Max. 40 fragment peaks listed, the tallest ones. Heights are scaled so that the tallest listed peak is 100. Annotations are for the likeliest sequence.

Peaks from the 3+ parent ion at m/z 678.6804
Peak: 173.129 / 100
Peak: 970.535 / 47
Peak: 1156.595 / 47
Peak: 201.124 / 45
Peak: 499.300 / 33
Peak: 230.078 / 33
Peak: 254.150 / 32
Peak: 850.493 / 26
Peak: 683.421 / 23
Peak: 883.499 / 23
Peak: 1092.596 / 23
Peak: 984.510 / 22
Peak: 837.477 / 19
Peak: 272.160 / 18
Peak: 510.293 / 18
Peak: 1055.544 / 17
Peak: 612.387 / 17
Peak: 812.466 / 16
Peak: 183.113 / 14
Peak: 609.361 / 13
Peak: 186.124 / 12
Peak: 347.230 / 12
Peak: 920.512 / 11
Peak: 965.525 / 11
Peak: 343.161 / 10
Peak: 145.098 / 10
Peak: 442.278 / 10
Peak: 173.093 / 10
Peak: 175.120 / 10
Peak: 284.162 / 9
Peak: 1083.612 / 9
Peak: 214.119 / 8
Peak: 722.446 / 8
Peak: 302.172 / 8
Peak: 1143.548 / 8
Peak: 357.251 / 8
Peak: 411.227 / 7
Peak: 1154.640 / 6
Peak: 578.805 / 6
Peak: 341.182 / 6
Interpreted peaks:
175.12: y1+ +R
850.49: y7+
965.53: y8+ +D
230.08: b2+ +DN
343.16: b3+ +L
Best candidate: DNLIEENQIDPSHIQLR (probable)
Mods: none | Calculated monoisotopic mass: 2033.0178 Da | Mass error: +0.8 ppm | Cleavages seen: 5 of 16 | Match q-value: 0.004 | Protein match: Nuclear protein localization protein 4, putative (PF3D7_0507700, Q8I426) | Residues: 391-407 | Precursor neutral mass: 2033.019 Da | Stretches of unproven order: D1-N2, I4-I9, P11-L16
Likely also present: TVTAM[+15.9949]DIVYSLK (2+, m/z 678.86): b2+ 201.12, b3+ 302.17, y3+ 347.23, y4+ 510.29, y5+ 609.36, y6+ 722.45, y7+ 837.48, y8+ 984.51, y9+ 1055.54, y10+ 1156.60

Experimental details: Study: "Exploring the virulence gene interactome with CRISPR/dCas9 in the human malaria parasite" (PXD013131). The sample was taken from Plasmodium falciparum 3D7. Experimental condition: strain: 3D7. Protein digestion was performed with trypsin. Note that the data were acquired on Q Exactive HF-X with HCD fragmentation.